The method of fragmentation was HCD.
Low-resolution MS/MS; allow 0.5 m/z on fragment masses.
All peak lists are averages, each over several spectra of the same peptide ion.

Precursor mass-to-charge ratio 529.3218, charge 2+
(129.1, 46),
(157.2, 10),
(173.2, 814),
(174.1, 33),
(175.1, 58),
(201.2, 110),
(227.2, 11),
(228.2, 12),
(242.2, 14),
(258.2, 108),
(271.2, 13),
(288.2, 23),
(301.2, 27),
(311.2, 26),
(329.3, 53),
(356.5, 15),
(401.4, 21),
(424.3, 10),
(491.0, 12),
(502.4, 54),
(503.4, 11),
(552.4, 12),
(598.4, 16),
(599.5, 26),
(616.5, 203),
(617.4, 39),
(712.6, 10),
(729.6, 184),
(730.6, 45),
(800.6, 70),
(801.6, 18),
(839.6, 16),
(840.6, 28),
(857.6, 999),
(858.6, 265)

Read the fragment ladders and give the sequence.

For the precursor at m/z 529.3218 in charge state 2+, the neutral mass is 1056.629 Da.

y series, read from the C-terminus, beginning at water plus a proton (19.018):
y1 175.1: +156.1 = R
y2 288.2: +113.1 = L/I
y3 401.4: +113.2 = L/I
y4 502.4: +101.0 = T
y5 616.5: +114.1 = N
y6 729.6: +113.1 = L/I
y7 800.6: +71.0 = A
y8 857.6: +57.0 = G
The gap from the last y ion to the whole peptide (MH+) is 200.0, which corresponds to maybe A + E, or C + P, or L/I + S, or T + V; order not shown

b-ion series, N-terminus onward, starting at 1.007 (a proton):
b2 201.2: +200.2 = maybe A + E, or C + P, or L/I + S, or T + V; order not shown
b3 258.2: +57.0 = G
b4 329.3: +71.1 = A

From these steps alone: <gap 200.2>GALNTLLR. Leu and Ile weigh the same, so both are written L.

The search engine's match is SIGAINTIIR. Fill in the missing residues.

SI weighs 200.116, for the gap of 200.2.
Peptide mass: 1056.629 Da (calculated).

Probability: 0.99
Peak identities:
| m/z | ion |
|---|---|
| 175.1 | y1 |
| 288.2 | y2 |
| 401.4 | y3 |
| 502.4 | y4 |
| 616.5 | y5 |
| 729.6 | y6 |
| 800.6 | y7 |
| 857.6 | y8 |
| 201.2 | b2 |
| 258.2 | b3 |
| 329.3 | b4 |
| 599.5 | y5-NH3 |
| 840.6 | y8-NH3 |
| 311.2 | b4-H2O |
| 424.3 | b5-H2O |
| 173.2 | a2 |
| 301.2 | a4 |
| 503.4 | y4 M+1 |
| 617.4 | y5 M+1 |
| 730.6 | y6 M+1 |
| 801.6 | y7 M+1 |
| 858.6 | y8 M+1 |